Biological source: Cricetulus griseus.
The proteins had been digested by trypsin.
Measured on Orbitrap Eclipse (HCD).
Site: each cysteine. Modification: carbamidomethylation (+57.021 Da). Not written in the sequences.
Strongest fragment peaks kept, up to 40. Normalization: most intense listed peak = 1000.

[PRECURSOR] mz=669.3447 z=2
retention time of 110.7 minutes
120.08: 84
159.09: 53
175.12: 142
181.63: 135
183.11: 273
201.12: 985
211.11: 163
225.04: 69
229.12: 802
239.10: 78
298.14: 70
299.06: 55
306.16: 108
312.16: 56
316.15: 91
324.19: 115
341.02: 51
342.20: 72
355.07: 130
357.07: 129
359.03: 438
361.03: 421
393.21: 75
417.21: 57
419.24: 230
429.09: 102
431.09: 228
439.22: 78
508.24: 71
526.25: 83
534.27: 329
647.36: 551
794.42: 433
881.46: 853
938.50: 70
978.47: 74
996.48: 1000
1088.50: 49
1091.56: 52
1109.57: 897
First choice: EVLDSFLDLMR
How sure: 99%
Also possible: none close
Modifications: none
Molecular formula: C59H96N14O19S
Precursor mass error: +3.9 ppm
Share of listed intensity explained: 74%
Cleavages seen: 9 of 10
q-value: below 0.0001
Protein: Amino acid transporter (Slc1a5, A0A3L7H4J3)
Position in protein: 180-190
Species: Cricetulus griseus
Marked peaks:
175.12: y1
306.16: y2
419.24: y3
534.27: y4
647.36: y5
794.42: y6
881.46: y7
996.48: y8
1109.57: y9
229.12: b2
342.20: b3
978.47: y8-H2O
1091.56: y9-H2O
211.11: b2-H2O
324.19: b3-H2O
439.22: b4-H2O
526.25: b5-H2O
201.12: a2
298.14: int(LDS-H2O)
316.15: int(LDS)
120.08: imm F